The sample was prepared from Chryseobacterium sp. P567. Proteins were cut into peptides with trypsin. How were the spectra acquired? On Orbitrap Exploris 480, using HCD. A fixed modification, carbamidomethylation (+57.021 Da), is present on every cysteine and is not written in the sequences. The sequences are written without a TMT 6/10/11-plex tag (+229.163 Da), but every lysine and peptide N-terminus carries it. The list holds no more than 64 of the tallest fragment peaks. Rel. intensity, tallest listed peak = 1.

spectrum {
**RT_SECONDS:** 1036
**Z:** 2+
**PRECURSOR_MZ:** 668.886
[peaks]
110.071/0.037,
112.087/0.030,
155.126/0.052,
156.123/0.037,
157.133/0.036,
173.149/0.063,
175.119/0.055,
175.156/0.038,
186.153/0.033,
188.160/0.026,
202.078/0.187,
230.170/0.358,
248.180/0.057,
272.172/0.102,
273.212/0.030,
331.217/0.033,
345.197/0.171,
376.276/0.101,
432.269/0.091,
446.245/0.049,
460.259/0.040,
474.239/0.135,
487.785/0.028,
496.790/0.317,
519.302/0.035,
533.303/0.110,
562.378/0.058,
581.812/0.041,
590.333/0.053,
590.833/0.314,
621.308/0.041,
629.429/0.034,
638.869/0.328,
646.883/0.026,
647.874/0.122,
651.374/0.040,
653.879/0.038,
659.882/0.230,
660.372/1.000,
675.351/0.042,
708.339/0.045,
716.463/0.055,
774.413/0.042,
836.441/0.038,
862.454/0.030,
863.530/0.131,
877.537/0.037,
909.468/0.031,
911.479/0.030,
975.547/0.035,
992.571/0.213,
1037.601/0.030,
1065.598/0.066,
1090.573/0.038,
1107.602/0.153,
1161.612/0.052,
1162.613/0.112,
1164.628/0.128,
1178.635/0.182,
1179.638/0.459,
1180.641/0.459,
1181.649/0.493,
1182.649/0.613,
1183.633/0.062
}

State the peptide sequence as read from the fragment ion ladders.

Precursor record: m/z 668.886 | charge 2+ | neutral mass 1335.757 Da.

y fragments, read from the C-terminus, starting with one water and one proton (19.018):
y1 175.119: +156.101 = R
y2 272.172: +97.053 = P
y3 629.429: +357.257 = K(+229.16)
y4 716.463: +87.034 = S
y5 863.530: +147.067 = F
y6 992.571: +129.041 = E
From: last y ion; to: whole peptide (MH+); difference: 344.19 = D with the terminal +229.16

With a proton (1.007) as the starting point, the b ladder from the N-terminus reads:
b1 345.197: +344.190 = D with the terminal +229.16
b2 474.239: +129.042 = E
b3 621.308: +147.069 = F
b4 708.339: +87.031 = S
b5 1065.598: +357.259 = K(+229.16)
The whole peptide (MH+ - H2O) lies 253.16 above the last b ion, matching a gap that could be P + R

Matched peptide: DEFSKPR. Calculated mass: 1335.755 Da.

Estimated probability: 99%
Peak annotations: 112.087 is immonium R-NH3; 175.119 is y1; 230.170 is intact tag; 272.172 is y2; 345.197 is b1; 432.269 is y5 2+; 446.245 is a2; 474.239 is b2; 487.785 is y6-H2O 2+; 496.790 is y6 2+; 533.303 is b5 2+; 621.308 is b3; 629.429 is y3; 659.882 is parent-H2O 2+; 660.372 is parent-NH3 2+; 708.339 is b4; 716.463 is y4; 863.530 is y5; 975.547 is y6-NH3; 992.571 is y6; 1037.601 is a5; 1065.598 is b5